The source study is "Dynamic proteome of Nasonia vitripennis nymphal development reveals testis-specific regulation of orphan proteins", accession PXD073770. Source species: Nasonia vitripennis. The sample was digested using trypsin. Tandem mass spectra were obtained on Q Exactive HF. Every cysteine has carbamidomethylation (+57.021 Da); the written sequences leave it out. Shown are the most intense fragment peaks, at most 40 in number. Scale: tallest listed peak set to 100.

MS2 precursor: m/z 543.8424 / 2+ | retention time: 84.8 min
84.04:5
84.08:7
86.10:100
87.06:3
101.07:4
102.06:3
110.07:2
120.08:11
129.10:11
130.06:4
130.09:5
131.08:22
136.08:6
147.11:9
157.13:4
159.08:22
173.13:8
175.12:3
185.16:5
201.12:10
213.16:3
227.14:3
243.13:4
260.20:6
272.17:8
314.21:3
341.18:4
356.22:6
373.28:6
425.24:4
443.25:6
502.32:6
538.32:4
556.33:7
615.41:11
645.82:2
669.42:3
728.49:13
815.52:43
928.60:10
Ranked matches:
1. SAISLLELLK | 99%
Mods: none
Molecular formula: C50H91N11O15
Monoisotopic mass: 1085.6696 Da
Share of listed intensity explained: 81%
Protein: HEAT repeat-containing protein 2 (100124160, A0A7M7LV92)
Residues: 512-521
Taxon: Nasonia vitripennis
Observed mass: 1085.670 Da
Order taken from the database: S1-A2
Marked peaks:
immonium L/I	86.10
y7	815.52
b2	159.08
a2	131.08
y6	728.49
y1-H2O	129.10
y5	615.41
int IS	201.12
y8	928.60
y1	147.11
int IS-CO	173.13
immonium K-NH3	84.08
int SLLE	443.25
int LLE	356.22
y4	502.32
y3	373.28
y2	260.20
immonium E-H2O	84.04
y1-NH3	130.09
b4-H2O	341.18
int LE	243.13
int ISL	314.21
immonium E	102.06